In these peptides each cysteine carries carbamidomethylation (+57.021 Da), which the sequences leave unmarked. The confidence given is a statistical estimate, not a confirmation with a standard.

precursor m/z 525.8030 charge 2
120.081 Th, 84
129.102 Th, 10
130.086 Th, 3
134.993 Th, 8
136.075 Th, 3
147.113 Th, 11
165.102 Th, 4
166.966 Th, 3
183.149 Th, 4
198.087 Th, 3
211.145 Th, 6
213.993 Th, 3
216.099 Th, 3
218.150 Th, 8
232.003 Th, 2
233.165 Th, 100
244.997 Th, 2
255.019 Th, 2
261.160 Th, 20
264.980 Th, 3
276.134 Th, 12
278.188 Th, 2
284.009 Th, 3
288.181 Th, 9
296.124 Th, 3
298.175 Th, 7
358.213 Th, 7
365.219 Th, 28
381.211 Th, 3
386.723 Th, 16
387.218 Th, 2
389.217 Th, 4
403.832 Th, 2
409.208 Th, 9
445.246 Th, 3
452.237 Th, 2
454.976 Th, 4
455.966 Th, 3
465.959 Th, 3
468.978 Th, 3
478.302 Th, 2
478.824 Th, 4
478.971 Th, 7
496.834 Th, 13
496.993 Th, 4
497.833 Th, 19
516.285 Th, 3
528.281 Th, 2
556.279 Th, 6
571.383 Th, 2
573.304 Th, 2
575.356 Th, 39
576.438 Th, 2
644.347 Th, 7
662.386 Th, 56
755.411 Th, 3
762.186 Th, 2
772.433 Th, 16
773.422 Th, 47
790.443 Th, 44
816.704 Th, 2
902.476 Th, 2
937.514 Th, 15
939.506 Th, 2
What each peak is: {"147.113": "y1 +K", "218.150": "y2 +A", "365.219": "y3 +F", "478.302": "y4 +L", "575.356": "y5 +P", "288.181": "y5^2+", "662.386": "y6 +S", "790.443": "y7 +Q", "937.514": "y8 +F", "261.160": "b2 +LF", "389.217": "b3 +Q", "573.304": "b5 +SP", "129.102": "y1-H2O", "130.086": "y1-NH3", "772.433": "y7-H2O", "773.422": "y7-NH3", "386.723": "y7-H2O^2+", "556.279": "b5-NH3", "233.165": "a2", "183.149": "internal PL-CO", "198.087": "internal QS-H2O", "211.145": "internal PL", "216.099": "internal QS", "276.134": "internal FQ", "298.175": "internal SPL", "358.213": "internal PLF", "445.246": "internal SPLF", "120.081": "imm. F"}
ID: LFQSPLFAK (prob. 99%)
Matched intensity: 80%; Backbone bonds with an ion: 8 of 8; Source protein: Histone-arginine methyltransferase CARM1 (CARM1, Q86X55); Measured neutral mass: 1049.591 Da

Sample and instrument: Species sampled: Homo sapiens. For these spectra the fragmentation method was HCD.